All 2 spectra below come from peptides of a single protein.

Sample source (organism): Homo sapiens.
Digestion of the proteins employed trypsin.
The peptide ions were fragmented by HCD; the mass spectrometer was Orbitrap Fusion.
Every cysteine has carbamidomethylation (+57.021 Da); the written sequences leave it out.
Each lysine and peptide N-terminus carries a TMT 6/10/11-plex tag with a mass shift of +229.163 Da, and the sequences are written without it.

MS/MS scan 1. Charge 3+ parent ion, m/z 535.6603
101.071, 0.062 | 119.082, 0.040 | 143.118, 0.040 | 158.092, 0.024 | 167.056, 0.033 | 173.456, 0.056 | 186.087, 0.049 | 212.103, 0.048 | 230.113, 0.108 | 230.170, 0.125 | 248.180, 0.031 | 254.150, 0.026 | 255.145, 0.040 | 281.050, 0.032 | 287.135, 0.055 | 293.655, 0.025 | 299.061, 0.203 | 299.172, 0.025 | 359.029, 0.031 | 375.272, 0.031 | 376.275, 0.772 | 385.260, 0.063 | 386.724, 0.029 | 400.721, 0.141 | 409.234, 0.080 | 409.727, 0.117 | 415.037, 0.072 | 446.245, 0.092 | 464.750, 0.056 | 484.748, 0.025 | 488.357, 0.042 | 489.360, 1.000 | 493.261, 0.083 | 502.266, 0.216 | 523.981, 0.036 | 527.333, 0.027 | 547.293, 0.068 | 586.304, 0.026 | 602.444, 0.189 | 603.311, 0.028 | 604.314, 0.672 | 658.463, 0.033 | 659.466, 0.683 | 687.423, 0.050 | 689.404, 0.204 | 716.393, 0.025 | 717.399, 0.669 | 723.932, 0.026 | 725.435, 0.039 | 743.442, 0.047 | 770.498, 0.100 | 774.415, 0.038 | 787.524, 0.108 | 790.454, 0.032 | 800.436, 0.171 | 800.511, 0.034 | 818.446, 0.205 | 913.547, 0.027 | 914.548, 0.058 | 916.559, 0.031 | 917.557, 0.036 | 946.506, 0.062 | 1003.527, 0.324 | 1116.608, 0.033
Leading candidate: TDTGLTQGLLK (prob. 99%)
Identified fragments: 489.360 [y2], 376.275 [y1], 659.466 [y4], 604.314 [b4], 717.399 [b5], 1003.527 [b8], 818.446 [b6], 689.404 [a5], 602.444 [y3], 800.436 [b6-H2O], 230.170 [cleaved tag], 787.524 [y5], 230.113 [internal-TQ], 770.498 [y5-NH3], 446.245 [b2], 547.293 [b3], 946.506 [b7], 101.071 [immonium Q], 287.135 [internal-TQG], 186.087 [internal-QG], 212.103 [internal-TQ-H2O], 1116.608 [b9], 790.454 [a6], 586.304 [b4-H2O], 299.172 [internal-QGL], 158.092 [internal-QG-CO]

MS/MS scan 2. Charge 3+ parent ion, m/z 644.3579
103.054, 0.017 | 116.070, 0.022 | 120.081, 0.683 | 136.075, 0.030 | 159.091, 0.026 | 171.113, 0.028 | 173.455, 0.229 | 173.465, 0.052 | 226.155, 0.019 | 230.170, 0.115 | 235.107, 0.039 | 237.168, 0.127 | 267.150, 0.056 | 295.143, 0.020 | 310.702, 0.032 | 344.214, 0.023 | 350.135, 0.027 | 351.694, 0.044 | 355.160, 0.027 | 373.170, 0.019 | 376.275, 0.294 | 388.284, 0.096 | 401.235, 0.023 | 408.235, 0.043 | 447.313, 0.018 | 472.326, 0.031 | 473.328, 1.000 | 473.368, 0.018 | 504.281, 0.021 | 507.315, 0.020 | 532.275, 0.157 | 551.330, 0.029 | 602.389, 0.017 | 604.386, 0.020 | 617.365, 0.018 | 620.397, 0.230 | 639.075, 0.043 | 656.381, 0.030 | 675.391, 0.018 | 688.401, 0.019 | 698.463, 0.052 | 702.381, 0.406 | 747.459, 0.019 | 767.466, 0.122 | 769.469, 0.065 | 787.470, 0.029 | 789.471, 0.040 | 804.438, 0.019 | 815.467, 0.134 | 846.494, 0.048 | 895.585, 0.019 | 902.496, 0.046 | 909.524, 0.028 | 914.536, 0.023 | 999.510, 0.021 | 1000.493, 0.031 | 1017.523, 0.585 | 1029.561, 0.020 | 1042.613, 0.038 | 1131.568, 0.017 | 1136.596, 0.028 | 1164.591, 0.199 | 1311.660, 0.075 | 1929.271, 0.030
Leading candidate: NGMIGLSDFFFPK (prob. 99%)
Identified fragments: 473.328 [y2], 120.081 [immonium F], 1017.523 [b8], 702.381 [b5], 376.275 [y1], 620.397 [y3], 1164.591 [b9], 532.275 [b3], 815.467 [b6], 237.168 [y2 2+], 767.466 [y4], 230.170 [cleaved tag], 1311.660 [b10], 267.150 [internal-FF-CO], 902.496 [b7], 310.702 [y3 2+], 1000.493 [b8-NH3], 787.470 [a6], 171.113 [internal-IG], 1136.596 [a9], 350.135 [internal-SDF], 914.536 [y5], 401.235 [b2], 344.214 [b1], 504.281 [a3], 999.510 [b8-H2O], 295.143 [internal-FF], 1029.561 [y6], 373.170 [internal-GLSD], 602.389 [y3-H2O]

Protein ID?
Ropporin-1-like protein (ROPN1L, Q96C74).

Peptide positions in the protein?
TDTGLTQGLLK (70-80), NGMIGLSDFFFPK (203-215).

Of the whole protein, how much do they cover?
Out of 230 residues, 24; that is 10%.